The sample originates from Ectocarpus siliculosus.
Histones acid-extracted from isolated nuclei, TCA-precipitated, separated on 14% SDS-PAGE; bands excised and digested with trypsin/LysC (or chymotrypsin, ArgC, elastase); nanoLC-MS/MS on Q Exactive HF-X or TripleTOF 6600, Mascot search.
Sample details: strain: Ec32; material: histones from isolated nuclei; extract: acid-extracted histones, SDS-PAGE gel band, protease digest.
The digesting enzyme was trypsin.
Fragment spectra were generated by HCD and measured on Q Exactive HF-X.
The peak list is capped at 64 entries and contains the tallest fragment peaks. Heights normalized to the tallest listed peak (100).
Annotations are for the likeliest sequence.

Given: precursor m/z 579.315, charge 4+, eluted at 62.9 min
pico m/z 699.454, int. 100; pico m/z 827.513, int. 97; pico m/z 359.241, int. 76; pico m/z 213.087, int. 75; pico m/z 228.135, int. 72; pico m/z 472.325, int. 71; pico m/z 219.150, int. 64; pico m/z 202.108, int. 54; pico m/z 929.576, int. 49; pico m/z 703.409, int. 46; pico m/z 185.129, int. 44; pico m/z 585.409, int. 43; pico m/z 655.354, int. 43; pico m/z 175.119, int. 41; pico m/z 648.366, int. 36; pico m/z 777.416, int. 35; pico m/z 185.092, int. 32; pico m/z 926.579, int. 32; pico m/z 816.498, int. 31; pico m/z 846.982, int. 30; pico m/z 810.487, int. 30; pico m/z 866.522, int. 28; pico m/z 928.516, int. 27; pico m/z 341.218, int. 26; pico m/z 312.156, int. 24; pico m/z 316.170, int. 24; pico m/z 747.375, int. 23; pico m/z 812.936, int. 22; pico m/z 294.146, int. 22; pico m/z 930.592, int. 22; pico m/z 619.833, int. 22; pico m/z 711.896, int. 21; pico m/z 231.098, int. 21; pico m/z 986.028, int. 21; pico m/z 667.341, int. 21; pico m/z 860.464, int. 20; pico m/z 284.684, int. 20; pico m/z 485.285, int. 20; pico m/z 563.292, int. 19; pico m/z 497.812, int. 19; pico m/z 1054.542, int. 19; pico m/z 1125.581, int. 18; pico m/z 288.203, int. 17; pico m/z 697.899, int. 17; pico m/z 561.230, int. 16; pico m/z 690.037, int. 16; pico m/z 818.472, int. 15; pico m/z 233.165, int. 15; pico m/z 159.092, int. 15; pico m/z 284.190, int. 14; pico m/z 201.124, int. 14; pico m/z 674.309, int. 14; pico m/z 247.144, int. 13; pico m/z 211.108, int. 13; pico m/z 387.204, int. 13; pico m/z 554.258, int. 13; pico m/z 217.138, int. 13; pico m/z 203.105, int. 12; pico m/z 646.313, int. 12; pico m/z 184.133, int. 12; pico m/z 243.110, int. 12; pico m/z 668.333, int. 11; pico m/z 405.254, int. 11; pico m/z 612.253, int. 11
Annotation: 866.522 [y8]; 497.812 [y9 2+]; 648.366 [y11 2+]; 697.899 [y12 2+]; 818.472 [y15 2+]; 846.982 [y16 2+]; 928.516 [y17 2+]; 986.028 [y18 2+]; 690.037 [y19 3+]; 247.144 [b2]; 201.124 [y2-NH3]; 219.150 [a2]; 159.092 [imm. W]
Sequence: FVPDYGGALVWDKPLRQPGAK 90%
Chemical formula: C109H164N28O28 | Theoretical neutral mass: 2313.2270 Da | Matched intensity: 17% | Cleavages seen: 9 of 20 | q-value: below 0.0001 | Protein match: Uncharacterized protein (Esi_0465_0003, D7G251) | Position in protein: 108-128 | Organism: Ectocarpus siliculosus
Likely also present: ETVQNLIALR, charge 2, m/z 578.84; its peaks: 175.119 [y1]; 231.098 [b2]; 288.203 [y2]; 359.241 [y3]; 472.325 [y4]; 585.409 [y5]; 699.454 [y6]; 827.513 [y7]; 926.579 [y8]